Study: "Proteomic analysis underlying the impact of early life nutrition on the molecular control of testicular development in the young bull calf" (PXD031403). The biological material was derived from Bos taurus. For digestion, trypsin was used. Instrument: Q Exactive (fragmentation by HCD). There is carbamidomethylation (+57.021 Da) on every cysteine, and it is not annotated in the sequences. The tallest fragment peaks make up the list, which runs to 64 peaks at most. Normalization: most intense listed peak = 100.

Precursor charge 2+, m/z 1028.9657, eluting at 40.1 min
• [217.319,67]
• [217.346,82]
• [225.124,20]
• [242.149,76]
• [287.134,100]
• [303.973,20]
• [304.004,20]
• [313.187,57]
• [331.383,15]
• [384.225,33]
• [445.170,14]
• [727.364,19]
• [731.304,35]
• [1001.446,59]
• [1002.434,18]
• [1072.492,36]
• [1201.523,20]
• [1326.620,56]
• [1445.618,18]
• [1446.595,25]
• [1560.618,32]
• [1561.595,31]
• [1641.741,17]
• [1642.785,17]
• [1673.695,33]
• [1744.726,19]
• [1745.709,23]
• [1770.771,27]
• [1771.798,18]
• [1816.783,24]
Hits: {"LQAALDDEEAGGRPAM(ox)EPGN": "medium, 80%", "LQAALDDEEAGGRP(ox)AMEPGN": "very low, 15%"}
The site of the modification is ambiguous.
Source protein: Heterogeneous nuclear ribonucleoprotein U (HNRNPU, A2VDN7); Position in protein: 38-57; Protein's organism: Bos taurus
Matched peaks (first sequence): 225.124 b2-NH3+, 242.149 b2+, 287.134 y3+, 313.187 b3+, 384.225 b4+, 727.364 b7+, 731.304 y7+, 1001.446 y10+, 1072.492 y11+, 1201.523 y12+, 1326.620 b13+, 1445.618 y14+, 1560.618 y15+, 1641.741 b16+, 1673.695 y16+, 1744.726 y17+, 1770.771 b17+